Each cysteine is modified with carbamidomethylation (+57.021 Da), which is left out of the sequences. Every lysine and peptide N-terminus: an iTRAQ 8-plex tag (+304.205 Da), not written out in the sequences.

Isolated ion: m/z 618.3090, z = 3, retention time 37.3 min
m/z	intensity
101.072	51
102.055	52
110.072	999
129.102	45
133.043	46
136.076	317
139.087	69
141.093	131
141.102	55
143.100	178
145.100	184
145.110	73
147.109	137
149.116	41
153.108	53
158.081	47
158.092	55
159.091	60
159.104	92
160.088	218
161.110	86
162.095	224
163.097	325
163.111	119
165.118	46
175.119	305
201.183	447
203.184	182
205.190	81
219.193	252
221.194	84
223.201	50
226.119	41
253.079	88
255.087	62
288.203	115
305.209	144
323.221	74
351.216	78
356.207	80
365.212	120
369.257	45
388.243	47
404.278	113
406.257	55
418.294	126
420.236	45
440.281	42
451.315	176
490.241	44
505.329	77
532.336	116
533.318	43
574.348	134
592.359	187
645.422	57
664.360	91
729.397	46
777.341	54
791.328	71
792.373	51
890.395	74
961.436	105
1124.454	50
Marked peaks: 175.12 y1, 490.24 y3, 791.33 y6, 890.40 y7, 961.44 y8, 406.26 b1, 505.33 b2, 592.36 b3, 365.21 b4^2+, 158.09 y1-NH3, 574.35 b3-H2O, 356.21 b4-H2O^2+, 102.06 immonium E, 110.07 immonium H, 136.08 immonium Y, 159.09 immonium W
Peptide call: TVSHYAVGDEWER
Chance of being right: 99%
Matched intensity: 35%
Backbone bonds with an ion: 9 of 12
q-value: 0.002
Precursor neutral mass: 1851.905 Da
Peptide ends: one end was not made by the enzyme
Residues the ladder does not order: G8-E10, W11-E12

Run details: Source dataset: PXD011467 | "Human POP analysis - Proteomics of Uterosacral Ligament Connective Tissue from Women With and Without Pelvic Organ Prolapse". Sample origin: Homo sapiens. Recorded for this sample: material: uterosacral ligament connective tissue. Cleavage enzyme: trypsin. Data acquired on Q Exactive.